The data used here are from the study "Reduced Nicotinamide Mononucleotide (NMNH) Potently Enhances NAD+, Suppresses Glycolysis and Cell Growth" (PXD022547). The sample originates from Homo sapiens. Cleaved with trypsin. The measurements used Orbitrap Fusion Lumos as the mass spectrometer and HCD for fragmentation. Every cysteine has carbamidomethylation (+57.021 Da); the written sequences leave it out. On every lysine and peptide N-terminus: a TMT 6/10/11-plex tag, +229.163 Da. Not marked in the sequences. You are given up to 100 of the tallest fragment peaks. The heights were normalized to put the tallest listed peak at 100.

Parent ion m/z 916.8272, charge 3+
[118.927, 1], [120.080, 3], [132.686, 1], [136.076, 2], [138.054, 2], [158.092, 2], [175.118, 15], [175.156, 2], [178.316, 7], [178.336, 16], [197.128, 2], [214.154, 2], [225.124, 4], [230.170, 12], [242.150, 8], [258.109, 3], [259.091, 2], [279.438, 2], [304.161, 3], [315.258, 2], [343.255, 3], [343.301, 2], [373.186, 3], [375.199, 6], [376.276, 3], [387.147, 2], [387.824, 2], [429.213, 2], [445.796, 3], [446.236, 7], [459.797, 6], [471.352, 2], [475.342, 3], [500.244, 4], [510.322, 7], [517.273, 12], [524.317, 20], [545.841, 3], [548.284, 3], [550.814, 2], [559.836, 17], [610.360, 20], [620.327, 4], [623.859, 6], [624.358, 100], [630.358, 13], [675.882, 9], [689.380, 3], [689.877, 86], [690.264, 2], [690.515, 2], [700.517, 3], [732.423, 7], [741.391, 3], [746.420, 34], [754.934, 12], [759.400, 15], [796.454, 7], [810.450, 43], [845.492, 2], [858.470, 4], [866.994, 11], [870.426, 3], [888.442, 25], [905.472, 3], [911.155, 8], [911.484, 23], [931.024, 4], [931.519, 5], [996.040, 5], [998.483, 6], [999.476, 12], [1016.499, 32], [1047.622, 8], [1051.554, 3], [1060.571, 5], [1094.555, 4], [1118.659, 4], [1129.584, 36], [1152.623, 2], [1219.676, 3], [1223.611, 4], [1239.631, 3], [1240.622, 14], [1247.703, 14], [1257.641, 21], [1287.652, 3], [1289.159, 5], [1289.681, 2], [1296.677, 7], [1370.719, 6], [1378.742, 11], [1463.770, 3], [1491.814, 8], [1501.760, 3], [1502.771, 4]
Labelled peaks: y1 at 175.118, y2 at 304.161, y3 at 375.199, y4 at 446.236, y5 at 517.273, y6 at 630.358, y7 at 759.400, y8 at 888.442, y9 at 1016.499, y10 at 1129.584, y11 at 1257.641, y12 at 1370.719, y13 at 1501.760, b1 at 343.255, b2 at 700.517, b4(2+) at 459.797, b5 at 1047.622, b5(2+) at 524.317, b6 at 1118.659, b6(2+) at 559.836, b7 at 1247.703, b7(2+) at 624.358, b8 at 1378.742, b8(2+) at 689.877, b9(2+) at 746.420, b10(2+) at 810.450, b11(2+) at 866.994, b12(2+) at 931.024, y1-17 at 158.092, y4-17 at 429.213, y5-17 at 500.244, y7-18 at 741.391, y8-18 at 870.426, y9-18 at 998.483, y9-17 at 999.476, y11-18 at 1239.631, y11-17 at 1240.622, y11-18(2+) at 620.327, b11-17(2+) at 858.470, b14-17(2+) at 1051.554, a1 at 315.258, precursor-17(3+) at 911.155, IQ-28 internal at 214.154, IQ internal at 242.150, QE internal at 258.109, EE internal at 259.091, cleaved tag at 230.170, precursor-17(3+)+i at 911.484, b12(2+)+i at 931.519, y13+i at 1502.771
Candidate: LKSMEAEMIQLQEELAAAER (secure)
Mods: only the fixed ones; Formula: C112[13C]8H204N28[15N]2O38S2; Monoisotopic mass: 2747.4603 Da; Precursor mass error: -0.2 ppm; Protein match: Myosin-9 (MYH9, P35579); Residues: 1675-1694; Residues the ladder does not order: S3-M4